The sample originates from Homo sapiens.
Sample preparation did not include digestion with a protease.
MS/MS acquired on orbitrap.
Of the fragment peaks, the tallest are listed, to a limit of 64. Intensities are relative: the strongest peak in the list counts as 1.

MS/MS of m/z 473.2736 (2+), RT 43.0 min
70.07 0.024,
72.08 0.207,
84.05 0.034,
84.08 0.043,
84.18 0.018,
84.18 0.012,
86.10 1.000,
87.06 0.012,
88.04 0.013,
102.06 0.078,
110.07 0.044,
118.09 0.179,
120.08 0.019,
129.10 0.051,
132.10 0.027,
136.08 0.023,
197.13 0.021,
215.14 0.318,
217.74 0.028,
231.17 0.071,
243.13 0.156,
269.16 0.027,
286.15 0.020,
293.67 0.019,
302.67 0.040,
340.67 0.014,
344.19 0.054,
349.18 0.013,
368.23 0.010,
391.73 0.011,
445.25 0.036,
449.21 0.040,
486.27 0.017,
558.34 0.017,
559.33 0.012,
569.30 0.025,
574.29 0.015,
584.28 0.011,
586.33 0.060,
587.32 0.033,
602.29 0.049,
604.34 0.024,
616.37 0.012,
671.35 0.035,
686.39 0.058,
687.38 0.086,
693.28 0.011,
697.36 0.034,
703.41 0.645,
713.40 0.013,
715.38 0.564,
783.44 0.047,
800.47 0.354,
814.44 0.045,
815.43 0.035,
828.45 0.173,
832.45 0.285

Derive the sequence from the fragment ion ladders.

The precursor appears at m/z 473.2736 with charge 2+; its neutral mass is 944.533 Da.

For the y series, read from the C-terminus and start from water plus a proton (19.018):
y1 118.09: +99.07 = V
y2 231.17: +113.08 = L/I
y(n) 616.37: +385.20 = a gap, not read here
y(n) 703.41: +87.04 = S
y(n) 832.45: +129.04 = E
What remains between the final y ion and the whole peptide (MH+)? 113.09 = L/I

Stepping through the b ions from the N-terminus, beginning from a proton (1.007):
b2 243.13: +242.12 = tentatively E + L/I, or K + N, order unknown
b4 486.27: +243.14 = tentatively D + K, or R + S, order unknown
b5 587.32: +101.05 = T
b6 715.38: +128.06 = Q
b7 828.45: +113.07 = L/I
How far from the last b ion to MH+ minus water? 99.08 = V

Given the precursor mass, the b ion at 486.27 and the y ion at 616.37 break bonds that are 156.09 apart: R

LESRTQLV is the matched peptide, and its calculated mass is 944.529 Da. Caveat: nothing in these steps tells L from I.

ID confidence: 0.99
Matched peaks:
imm. V	72.08
imm. E-H2O	84.05
imm. L/I	86.10
imm. E	102.06
y1	118.09
a2	215.14
y2	231.17
b2	243.13
b6-H2O 2+	349.18
b4	486.27
b5-H2O	569.30
b5	587.32
y5	616.37
y6-NH3	686.39
a6	687.38
b6-H2O	697.36
y6	703.41
b6	715.38
a7	800.47
y7-H2O	814.44
y7-NH3	815.43
b7	828.45
y7	832.45